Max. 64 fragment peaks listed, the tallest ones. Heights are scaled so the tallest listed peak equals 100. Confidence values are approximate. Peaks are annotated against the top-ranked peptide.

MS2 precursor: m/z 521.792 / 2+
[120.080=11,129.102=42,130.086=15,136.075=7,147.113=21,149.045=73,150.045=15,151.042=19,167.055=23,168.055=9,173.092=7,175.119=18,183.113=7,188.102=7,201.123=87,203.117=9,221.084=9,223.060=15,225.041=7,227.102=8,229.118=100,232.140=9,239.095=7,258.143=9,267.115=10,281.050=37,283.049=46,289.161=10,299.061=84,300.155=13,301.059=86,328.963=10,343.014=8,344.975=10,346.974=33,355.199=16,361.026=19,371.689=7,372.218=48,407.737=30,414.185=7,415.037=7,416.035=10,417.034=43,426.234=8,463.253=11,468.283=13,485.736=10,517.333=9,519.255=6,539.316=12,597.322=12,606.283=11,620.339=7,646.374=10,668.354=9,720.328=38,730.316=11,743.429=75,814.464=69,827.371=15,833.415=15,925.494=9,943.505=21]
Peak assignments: y1-H2O = 129.10; y1-NH3 = 130.09; y1 = 147.11; a2 = 201.12; b2 = 229.12; y2-H2O = 258.14; b3 = 300.16; int. PEK = 355.20; y6 2+ = 372.22; y7 2+ = 407.74; int. APEK = 426.23; y8-H2O 2+ = 463.25; int. PEKI = 468.28; y4 = 517.33; int. PEKIE = 597.32; y5 = 646.37; y6 = 743.43; y7 = 814.46; y8-H2O = 925.49; y8 = 943.51
Possible peptides:
1. VEAPEKIEK [0.99]
Modified residues: none | Molecular formula: C46H79N11O16 | Theoretical neutral mass: 1041.5706 Da | Explained intensity: 43% | Bonds covered: 6 of 8 | Observed mass: 1041.569 Da | Cleavage: one end was not made by the enzyme

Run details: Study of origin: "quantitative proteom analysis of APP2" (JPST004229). The specimen is from Arabidopsis thaliana. The peptides result from digestion with trypsin. The fragmentation method was HCD, and the measurements were made on Orbitrap Exploris 480.